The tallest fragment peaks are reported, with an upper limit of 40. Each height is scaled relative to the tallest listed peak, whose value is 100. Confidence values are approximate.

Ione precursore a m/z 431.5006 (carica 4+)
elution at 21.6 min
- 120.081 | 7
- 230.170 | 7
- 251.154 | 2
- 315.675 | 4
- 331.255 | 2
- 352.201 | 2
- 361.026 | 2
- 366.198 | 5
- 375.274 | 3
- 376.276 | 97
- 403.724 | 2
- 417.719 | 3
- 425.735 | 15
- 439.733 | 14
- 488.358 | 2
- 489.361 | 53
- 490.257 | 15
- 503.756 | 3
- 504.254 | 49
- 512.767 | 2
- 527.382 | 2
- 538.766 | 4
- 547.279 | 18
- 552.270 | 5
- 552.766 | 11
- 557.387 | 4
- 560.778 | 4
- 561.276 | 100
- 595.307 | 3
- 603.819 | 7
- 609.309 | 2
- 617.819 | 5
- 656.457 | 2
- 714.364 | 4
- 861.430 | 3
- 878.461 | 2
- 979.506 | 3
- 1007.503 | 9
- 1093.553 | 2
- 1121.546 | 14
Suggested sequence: [TMT6plex]-RDETFENIIK[TMT6plex], 99%
Theoretical neutral mass: 1721.9718 Da; Precursor mass error: +0.9 ppm; Explained intensity: 81%; Cleavages seen: 8 of 9; From protein: Phototropin (PHOT, Q8LPD9); Location: 657-666; Species: Chlamydomonas reinhardtii; Order not shown by the fragments: R1-D2
Fragment ions:
- 120.081 | 7 imm. F
- 230.170 | 7 tag ion
- 251.154 | 2 b(2)++
- 315.675 | 4 b(3)++
- 331.255 | 2 unassigned
- 352.201 | 2 unassigned
- 361.026 | 2 unassigned
- 366.198 | 5 b(4)++
- 375.274 | 3 unassigned
- 376.276 | 97 y(1)
- 403.724 | 2 unassigned
- 417.719 | 3 unassigned
- 425.735 | 15 unassigned
- 439.733 | 14 b(5)++
- 488.358 | 2 unassigned
- 489.361 | 53 y(2)
- 490.257 | 15 unassigned
- 503.756 | 3 unassigned
- 504.254 | 49 b(6)++
- 512.767 | 2 unassigned
- 527.382 | 2 unassigned
- 538.766 | 4 unassigned
- 547.279 | 18 unassigned
- 552.270 | 5 b(7)-H2O++
- 552.766 | 11 b(7)-NH3++
- 557.387 | 4 unassigned
- 560.778 | 4 unassigned
- 561.276 | 100 b(7)++
- 595.307 | 3 unassigned
- 603.819 | 7 unassigned
- 609.309 | 2 b(8)-NH3++
- 617.819 | 5 b(8)++
- 656.457 | 2 unassigned
- 714.364 | 4 b(4)-NH3
- 861.430 | 3 b(5)-NH3
- 878.461 | 2 b(5)
- 979.506 | 3 a(6)
- 1007.503 | 9 b(6)
- 1093.553 | 2 a(7)
- 1121.546 | 14 b(7)

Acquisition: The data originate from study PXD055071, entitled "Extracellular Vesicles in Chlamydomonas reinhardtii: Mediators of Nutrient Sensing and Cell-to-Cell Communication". The sample was obtained from Chlamydomonas reinhardtii. Recorded for this sample: material: extracellular vesicles from culture medium. Protease used: trypsin. The spectra come from Orbitrap Fusion, and fragmentation was by HCD.